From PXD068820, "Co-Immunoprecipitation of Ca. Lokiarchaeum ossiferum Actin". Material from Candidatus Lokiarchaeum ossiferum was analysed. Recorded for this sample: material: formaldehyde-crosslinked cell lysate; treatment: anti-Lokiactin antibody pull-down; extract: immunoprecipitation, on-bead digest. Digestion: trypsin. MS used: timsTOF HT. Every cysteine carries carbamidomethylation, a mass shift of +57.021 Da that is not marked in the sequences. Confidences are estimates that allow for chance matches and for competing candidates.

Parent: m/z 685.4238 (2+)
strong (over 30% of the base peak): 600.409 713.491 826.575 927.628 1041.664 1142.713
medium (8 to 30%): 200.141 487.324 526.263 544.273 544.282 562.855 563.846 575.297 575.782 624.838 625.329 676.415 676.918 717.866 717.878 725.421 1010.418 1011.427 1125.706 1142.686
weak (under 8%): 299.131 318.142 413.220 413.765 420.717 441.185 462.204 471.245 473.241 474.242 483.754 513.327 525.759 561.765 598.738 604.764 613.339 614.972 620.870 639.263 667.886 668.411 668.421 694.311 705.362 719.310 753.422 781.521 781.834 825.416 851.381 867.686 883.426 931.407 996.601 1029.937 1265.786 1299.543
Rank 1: NITNTLILGALVK (secure, 99%)
Modified residues: none
Elemental formula: C62H112N16O18
Matched intensity: 58%
Bond coverage: 7 of 12
Protein: pyruvate synthase (NEF87_002875, A0ABY6HSU5)
Residues: 142-154
Species: Candidatus Lokiarchaeum
Precursor neutral mass: 1368.833 Da
Order not fixed by the main ion series: N1-I2, G9-K13
Peak assignments: 200.141 a2 | 487.324 y5 | 526.263 b5-H2O | 544.273 b5 | 562.855 y11-H2O^2 | 600.409 y6 | 676.415 p-H2O^2 | 676.918 p-H2O^2 13C | 713.491 y7 | 826.575 y8 | 927.628 y9 | 1041.664 y10 | 1142.713 y11